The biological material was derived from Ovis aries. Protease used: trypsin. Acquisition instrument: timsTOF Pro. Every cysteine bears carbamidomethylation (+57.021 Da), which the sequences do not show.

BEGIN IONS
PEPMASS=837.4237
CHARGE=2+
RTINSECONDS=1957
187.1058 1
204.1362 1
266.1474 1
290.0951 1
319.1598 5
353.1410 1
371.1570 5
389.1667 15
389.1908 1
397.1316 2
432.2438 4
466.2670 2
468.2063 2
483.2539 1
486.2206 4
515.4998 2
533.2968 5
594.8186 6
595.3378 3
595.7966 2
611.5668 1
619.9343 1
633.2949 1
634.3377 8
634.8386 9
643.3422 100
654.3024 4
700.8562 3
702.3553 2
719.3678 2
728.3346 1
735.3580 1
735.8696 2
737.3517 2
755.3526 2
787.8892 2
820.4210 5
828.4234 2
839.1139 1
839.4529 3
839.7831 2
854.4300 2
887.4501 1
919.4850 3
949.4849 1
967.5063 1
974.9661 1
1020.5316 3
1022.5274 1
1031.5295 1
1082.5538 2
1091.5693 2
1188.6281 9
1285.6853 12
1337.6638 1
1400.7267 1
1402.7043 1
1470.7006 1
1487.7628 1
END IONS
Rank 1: VSSDPPATVTWTLN[Deamidated]GK
Confidence in the match: 99%
Mods: deamidation on N14
Molecular formula: C74H116N18O26
Intensity explained: 87%
Cleavages seen: 14 of 15
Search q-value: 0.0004
Measured neutral mass: 1672.833 Da
Order not shown by the fragments: G15-K16
What each peak is:
187.1058 b2
204.1362 y2
266.1474 PPA internal
319.1598 y3
371.1570 b4-H2O
389.1667 b4
432.2438 y4
466.2670 PPATV internal
468.2063 b5-H2O
486.2206 b5
533.2968 y5
594.8186 y11 2+
634.3377 y12-H2O 2+
634.8386 y12-NH3 2+
643.3422 y12 2+
654.3024 b7
700.8562 y13 2+
702.3553 y6-NH3
719.3678 y6
735.3580 y14-H2O 2+
735.8696 y14-NH3 2+
737.3517 b8-H2O
755.3526 b8
787.8892 y15 2+
820.4210 y7
828.4234 prec-H2O 2+
854.4300 b9
919.4850 y8
1020.5316 y9
1091.5693 y10
1188.6281 y11
1285.6853 y12
1337.6638 b13-H2O
1400.7267 y13
1470.7006 b14
1487.7628 y14